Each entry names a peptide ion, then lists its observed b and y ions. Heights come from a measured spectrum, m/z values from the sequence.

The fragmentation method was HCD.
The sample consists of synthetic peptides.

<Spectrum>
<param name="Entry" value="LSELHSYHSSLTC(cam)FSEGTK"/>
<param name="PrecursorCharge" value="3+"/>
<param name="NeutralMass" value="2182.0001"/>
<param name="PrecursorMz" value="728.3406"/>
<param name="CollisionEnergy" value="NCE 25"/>
<Mz>870.886 929.403 1035.465 571.267 991.949 1216.551 330.166 484.235 527.751 627.809 802.357 828.356 927.428 1042.487 1129.519 201.123</Mz>
<rel>100 67 67 50 50 50 33 33 33 33 33 33 33 33 33 17</rel>
<label>"y15++" "y8+" "y18++" "b10++" "y17++" "y11+" "b3+" "b8++" "b9++" "b11++" "y14++" "y7+" "y16++" "y9+" "y10+" "b2+"</label>
</Spectrum>

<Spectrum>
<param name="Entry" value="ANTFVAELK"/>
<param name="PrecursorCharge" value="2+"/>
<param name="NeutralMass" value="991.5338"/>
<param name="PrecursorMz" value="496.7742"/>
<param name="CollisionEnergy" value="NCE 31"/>
<Mz>559.345 706.413 460.277 807.461 186.087 260.197 147.113 287.135 389.239 353.710 921.504</Mz>
<rel>100 72 69 65 58 56 23 19 14 5 5</rel>
<label>"y5+" "y6+" "y4+" "y7+" "b2+" "y2+" "y1+" "b3+" "y3+" "y6++" "y8+"</label>
</Spectrum>

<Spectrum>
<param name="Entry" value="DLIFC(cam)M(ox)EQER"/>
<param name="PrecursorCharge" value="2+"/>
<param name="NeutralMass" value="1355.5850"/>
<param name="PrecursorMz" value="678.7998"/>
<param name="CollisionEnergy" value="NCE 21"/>
<Mz>1015.397 564.744 508.202 342.202 229.118 868.329 708.298 489.271 1128.481 561.263 304.162 175.119 432.220 434.668 621.286 649.301 1053.438 1182.481 796.337 925.379</Mz>
<rel>100 64 48 47 44 44 15 10 10 7 6 5 4 4 4 4 3 3 2 2</rel>
<label>"y7+" "y8++" "y7++" "b3+" "b2+" "y6+" "y5+" "b4+" "y8+" "y4+" "y2+" "y1+" "y3+" "y6++" "y9++" "b5+" "b8+" "b9+" "b6+" "b7+"</label>
</Spectrum>

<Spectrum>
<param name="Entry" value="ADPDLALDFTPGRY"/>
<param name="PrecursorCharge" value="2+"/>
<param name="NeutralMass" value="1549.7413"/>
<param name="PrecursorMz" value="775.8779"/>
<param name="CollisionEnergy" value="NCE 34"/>
<Mz>492.257 740.373 855.400 968.484 1039.521 512.235 593.304 583.272 399.151 1152.605 187.071 682.846 1267.632 696.356 284.124 395.204 1364.684 182.081 338.182 811.383</Mz>
<rel>100 70 68 68 66 44 36 32 18 18 13 12 12 10 9 8 7 3 3 3</rel>
<label>"y4+" "y6+" "y7+" "y8+" "y9+" "b5+" "y5+" "b6+" "b4+" "y10+" "b2+" "y12++" "y11+" "b7+" "b3+" "y3+" "y12+" "y1+" "y2+" "b8+"</label>
</Spectrum>

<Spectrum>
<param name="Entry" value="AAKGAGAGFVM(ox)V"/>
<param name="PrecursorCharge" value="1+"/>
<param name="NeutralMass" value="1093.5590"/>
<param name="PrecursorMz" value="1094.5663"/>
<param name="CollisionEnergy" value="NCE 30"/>
<Mz>830.452 731.383 527.294 265.122 364.190 952.492 584.315 456.257 696.339 399.235 977.487 824.397 328.198 639.317 568.280 767.376 271.176</Mz>
<rel>100 85 62 40 33 31 28 27 24 23 20 18 15 7 6 6 5</rel>
<label>"b10+" "b9+" "b7+" "y2+" "y3+" "y10+" "b8+" "b6+" "y7+" "b5+" "b11+" "y9+" "b4+" "y6+" "y5+" "y8+" "b3+"</label>
</Spectrum>

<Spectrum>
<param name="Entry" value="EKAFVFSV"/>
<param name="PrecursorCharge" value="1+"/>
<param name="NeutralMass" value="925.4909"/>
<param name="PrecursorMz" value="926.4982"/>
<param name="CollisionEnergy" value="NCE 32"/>
<Mz>575.319 476.250 329.182 258.145 722.387 352.187 809.419 205.118 598.324 451.255</Mz>
<rel>100 89 78 77 47 29 22 14 7 5</rel>
<label>"b5+" "b4+" "b3+" "b2+" "b6+" "y3+" "b7+" "y2+" "y5+" "y4+"</label>
</Spectrum>

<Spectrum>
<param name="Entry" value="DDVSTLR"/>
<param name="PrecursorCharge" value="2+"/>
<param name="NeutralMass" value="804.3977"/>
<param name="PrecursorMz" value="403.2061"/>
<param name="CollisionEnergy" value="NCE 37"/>
<Mz>476.283 175.119 575.351 231.061 389.251 288.203 690.378</Mz>
<rel>100 39 33 26 18 8 2</rel>
<label>"y4+" "y1+" "y5+" "b2+" "y3+" "y2+" "y6+"</label>
</Spectrum>

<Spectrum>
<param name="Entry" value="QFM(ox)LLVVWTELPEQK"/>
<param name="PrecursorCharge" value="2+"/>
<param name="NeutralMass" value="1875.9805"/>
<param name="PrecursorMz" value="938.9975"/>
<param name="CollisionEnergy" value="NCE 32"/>
<Mz>501.267 1030.520 1129.589 1228.657 844.441 423.170 614.351 275.171 1341.741 536.254 276.134 649.338 743.393 748.406 1454.825 847.475 147.113</Mz>
<rel>100 36 36 30 20 17 17 13 13 12 9 9 8 6 5 4 2</rel>
<label>"y4+" "y8+" "y9+" "y10+" "y7+" "b3+" "y5+" "y2+" "y11+" "b4+" "b2+" "b5+" "y6+" "b6+" "y12+" "b7+" "y1+"</label>
</Spectrum>